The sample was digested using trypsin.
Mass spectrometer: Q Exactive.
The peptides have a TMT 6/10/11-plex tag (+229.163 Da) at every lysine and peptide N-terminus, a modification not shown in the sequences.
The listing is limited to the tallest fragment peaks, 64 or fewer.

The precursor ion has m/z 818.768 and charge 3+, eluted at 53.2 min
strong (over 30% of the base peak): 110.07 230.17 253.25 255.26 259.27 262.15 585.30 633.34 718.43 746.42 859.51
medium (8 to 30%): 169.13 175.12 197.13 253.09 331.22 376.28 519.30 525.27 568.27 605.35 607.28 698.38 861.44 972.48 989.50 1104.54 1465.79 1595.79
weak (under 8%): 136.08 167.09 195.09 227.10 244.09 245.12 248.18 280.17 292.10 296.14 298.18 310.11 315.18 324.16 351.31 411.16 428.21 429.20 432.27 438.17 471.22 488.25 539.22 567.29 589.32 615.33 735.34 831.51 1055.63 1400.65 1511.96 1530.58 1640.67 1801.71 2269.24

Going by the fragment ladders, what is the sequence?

Precursor m/z 818.768, charge 3+, neutral mass 2453.282 Da.

y series, C-terminal residue first, counted from water plus a proton (19.018):
y1 175.12: +156.10 = R
y2 262.15: +87.03 = S
y4 488.25: +226.10 = a gap consistent with E + P
y5 585.30: +97.05 = P
y6 698.38: +113.08 = L/I
y7 861.44: +163.06 = Y
y8 989.50: +128.06 = Q
y9 1104.54: +115.04 = D
y? 1595.79: +491.25 = a gap, left open
From: last y ion; to: whole peptide (MH+); difference: 858.50 = a gap, left open

b series, read from the N-terminus, beginning at a proton (1.007):
b1 331.22: +330.21 = T with the terminal +229.16
b2 432.27: +101.05 = T
b3 519.30: +87.03 = S
b4 633.34: +114.04 = N
b5 746.42: +113.08 = L/I
b6 859.51: +113.09 = L/I
b8 1055.63: +196.12 = a gap consistent with P + V
b? 1465.79: +410.16 = a gap, left open

Joining the ladders at b 1055.63 and y 1104.54: 295.13 = a gap, left open

So far the sequence reads TTSNLL[196.12][295.13]DQYLP[226.10]SR, with masses in place of the unread parts. Any L could be I.

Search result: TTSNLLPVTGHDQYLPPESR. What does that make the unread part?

196.12 Da is PV, whose residues add up to 196.121.
295.13 Da is TGH, whose residues add up to 295.128.
226.10 Da is PE, whose residues add up to 226.095.
The whole peptide comes to 2453.275 Da, against 2453.282 measured.

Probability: 99%
Fragment ions: Imm-H = 110.07, Imm-Y = 136.08, internal-GH-CO = 167.09, internal-PV-CO = 169.13, y1+ = 175.12, internal-GH = 195.09, internal-PV = 197.13, internal-PE = 227.10, cleaved tag = 230.17, internal-DQ = 244.09, y2-NH3+ = 245.12, internal-HD = 253.09, y2+ = 262.15, internal-PVT-H2O = 280.17, internal-TGH = 296.14, internal-PVT = 298.18, internal-GHD = 310.11, internal-PPE = 324.16, b1+ = 331.22, internal-TGHD = 411.16, b2+ = 432.27, internal-GHDQ = 438.17, y4-NH3+ = 471.22, y4+ = 488.25, b3+ = 519.30, y5-H2O+ = 567.29, y5-NH3+ = 568.27, y5+ = 585.30, a4+ = 605.35, internal-PVTGHD = 607.28, b4-H2O+ = 615.33, b4+ = 633.34, y6+ = 698.38, a5+ = 718.43, b5+ = 746.42, a6+ = 831.51, b6+ = 859.51, y7+ = 861.44, y8-NH3+ = 972.48, y8+ = 989.50, b8+ = 1055.63, y9+ = 1104.54, b12+ = 1465.79, y14+ = 1595.79